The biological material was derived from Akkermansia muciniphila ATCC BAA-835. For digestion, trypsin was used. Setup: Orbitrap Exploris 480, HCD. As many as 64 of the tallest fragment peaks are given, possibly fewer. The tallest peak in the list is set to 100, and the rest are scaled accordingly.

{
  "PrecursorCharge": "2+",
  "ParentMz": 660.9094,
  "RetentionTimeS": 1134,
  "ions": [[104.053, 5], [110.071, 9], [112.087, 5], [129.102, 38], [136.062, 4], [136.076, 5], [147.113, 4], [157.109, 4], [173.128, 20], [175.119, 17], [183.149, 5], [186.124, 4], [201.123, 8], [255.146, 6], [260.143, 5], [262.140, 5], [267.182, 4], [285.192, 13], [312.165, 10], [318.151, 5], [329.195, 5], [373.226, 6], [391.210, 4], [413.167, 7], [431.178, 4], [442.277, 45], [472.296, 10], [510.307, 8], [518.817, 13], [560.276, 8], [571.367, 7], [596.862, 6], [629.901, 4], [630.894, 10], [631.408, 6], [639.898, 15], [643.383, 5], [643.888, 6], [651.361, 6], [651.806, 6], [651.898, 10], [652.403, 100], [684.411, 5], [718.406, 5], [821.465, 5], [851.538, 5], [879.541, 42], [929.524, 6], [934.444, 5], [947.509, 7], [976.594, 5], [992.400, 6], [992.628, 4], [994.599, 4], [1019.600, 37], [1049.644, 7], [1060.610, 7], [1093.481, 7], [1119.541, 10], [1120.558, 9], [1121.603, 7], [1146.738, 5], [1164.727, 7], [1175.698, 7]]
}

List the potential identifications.
KGVPVRLEIGPR
Posterior probability: 99%

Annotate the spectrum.
175.12 [y1]; 329.20 [y3]; 442.28 [y4]; 684.41 [y6]; 518.82 [y9^2]; 596.86 [y11^2]; 186.12 [b2]; 285.19 [b3]; 879.54 [b8]; 992.63 [b9]; 1049.64 [b10]; 157.11 [y1-H2O]; 255.15 [y2-NH3]; 312.17 [y3-NH3]; 1019.60 [y9-NH3]; 510.31 [y9-NH3^2]; 1175.70 [y11-NH3]; 267.18 [b3-H2O]; 651.90 [precursor-H2O^2]; 652.40 [precursor-NH3^2]; 112.09 [imm(R-NH3)]

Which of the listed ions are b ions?
b2, b3, b8, b9 and b10.

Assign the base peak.
m/z 652.403 is precursor-NH3^2: the whole peptide after loss of ammonia.

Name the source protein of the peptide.
Proline--tRNA ligase (proS, B2UL92), residues 364 to 375.